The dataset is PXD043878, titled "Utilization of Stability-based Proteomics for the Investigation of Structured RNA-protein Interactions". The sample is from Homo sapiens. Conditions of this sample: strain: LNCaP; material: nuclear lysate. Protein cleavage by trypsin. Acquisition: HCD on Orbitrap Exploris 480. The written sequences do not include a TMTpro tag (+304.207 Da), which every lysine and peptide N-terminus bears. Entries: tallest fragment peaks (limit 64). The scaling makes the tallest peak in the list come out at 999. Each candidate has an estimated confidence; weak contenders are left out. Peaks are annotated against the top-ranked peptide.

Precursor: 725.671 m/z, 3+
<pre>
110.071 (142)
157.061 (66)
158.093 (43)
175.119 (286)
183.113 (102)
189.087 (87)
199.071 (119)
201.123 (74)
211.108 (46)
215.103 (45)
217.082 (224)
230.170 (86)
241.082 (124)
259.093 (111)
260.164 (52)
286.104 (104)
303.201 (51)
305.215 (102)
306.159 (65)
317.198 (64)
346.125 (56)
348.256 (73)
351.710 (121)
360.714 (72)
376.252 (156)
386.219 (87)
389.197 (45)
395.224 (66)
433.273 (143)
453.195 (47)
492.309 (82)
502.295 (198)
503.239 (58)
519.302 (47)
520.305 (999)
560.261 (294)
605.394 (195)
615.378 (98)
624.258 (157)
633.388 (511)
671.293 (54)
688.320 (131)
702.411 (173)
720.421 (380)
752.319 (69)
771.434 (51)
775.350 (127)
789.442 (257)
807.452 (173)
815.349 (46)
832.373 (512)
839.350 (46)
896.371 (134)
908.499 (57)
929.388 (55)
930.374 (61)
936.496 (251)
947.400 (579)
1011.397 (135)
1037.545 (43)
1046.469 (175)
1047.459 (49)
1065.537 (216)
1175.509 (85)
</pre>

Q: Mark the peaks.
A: 175.12 = y1+ | 306.16 = y2+ | 453.20 = y3+ | 624.26 = y5+ | 752.32 = y6+ | 839.35 = y7+ | 896.37 = y8+ | 1011.40 = y9+ | 376.25 = b1+ | 433.27 = b2+ | 520.31 = b3+ | 633.39 = b4+ | 720.42 = b5+ | 807.45 = b6+ | 936.50 = b7+ | 1065.54 = b8+ | 158.09 = y1-NH3+ | 389.20 = y3-CH4SO+ | 503.24 = y4-CH4SO+ | 560.26 = y5-CH4SO+ | 688.32 = y6-CH4SO+ | 775.35 = y7-CH4SO+ | 832.37 = y8-CH4SO+ | 947.40 = y9-CH4SO+ | 1046.47 = y10-CH4SO+ | 1175.51 = y11-CH4SO+ | 502.30 = b3-H2O+ | 615.38 = b4-H2O+ | 702.41 = b5-H2O+ | 789.44 = b6-H2O+ | 348.26 = a1+ | 492.31 = a3+ | 605.39 = a4+ | 908.50 = a7+ | 1037.55 = a8+ | 183.11 = int(SI-H2O) | 189.09 = int(SE-CO) | 199.07 = int(SE-H2O) | 201.12 = int(SI) | 215.10 = int(VD) | 217.08 = int(SE) | 241.08 = int(EE-H2O) | 259.09 = int(EE) | 346.13 = int(SEE) | 305.22 = whole tag

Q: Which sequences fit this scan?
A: AGSISSEEVDGSQGNM[+15.9949]MR
Certainty: 90%
Alternative assignments: AGSISSEEVDGSQGNMM[+15.9949]R (prob. 10%)
Too few site-determining ions to place the modification firmly.

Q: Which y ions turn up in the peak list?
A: y1, y2, y3, y5, y6, y7, y8 and y9.